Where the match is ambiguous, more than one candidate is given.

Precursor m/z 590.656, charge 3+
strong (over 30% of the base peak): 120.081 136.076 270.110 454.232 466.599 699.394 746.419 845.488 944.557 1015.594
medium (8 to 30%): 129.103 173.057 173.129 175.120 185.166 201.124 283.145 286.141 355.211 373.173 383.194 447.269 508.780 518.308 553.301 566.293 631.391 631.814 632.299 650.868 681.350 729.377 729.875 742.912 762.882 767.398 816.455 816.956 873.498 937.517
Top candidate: GDLSPGDLAVVDIASGKR
How sure: 99%
Modified residues: none
Chemical formula: C75H128N22O27
Calculated mass: 1768.9319 Da
Intensity explained: 63%
Cleavages seen: 12 of 17
Protein match: TsaA-like domain-containing protein (DVU_0158, Q72FQ5)
Organism: Nitratidesulfovibrio vulgaris
Measured neutral mass: 1768.946 Da
Residues the ladder does not order: G1-D2, G6-L8, S15-K17
Fragment ions: 175.120: y1 | 447.269: y4 | 518.308: y5 | 631.391: y6 | 746.419: y7 | 845.488: y8 | 944.557: y9 | 1015.594: y10 | 650.868: y13++ | 699.394: y14++ | 742.912: y15++ | 173.057: b2 | 286.141: b3 | 373.173: b4 | 173.129: int LS-CO | 201.124: int LS | 270.110: int PGD | 383.194: int PGDL | 454.232: int PGDLA | 553.301: int PGDLAV

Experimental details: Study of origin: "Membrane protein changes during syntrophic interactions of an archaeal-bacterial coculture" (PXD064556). The study's record names Nitratidesulfovibrio vulgaris str. Hildenborough and Methanococcus maripaludis S2. Recorded for this sample: material: whole cells; medium: CCMA medium, anaerobic, 37 °C; time: stationary phase. Digestion: trypsin. Fragmentation: HCD; instrument: Orbitrap Exploris 480.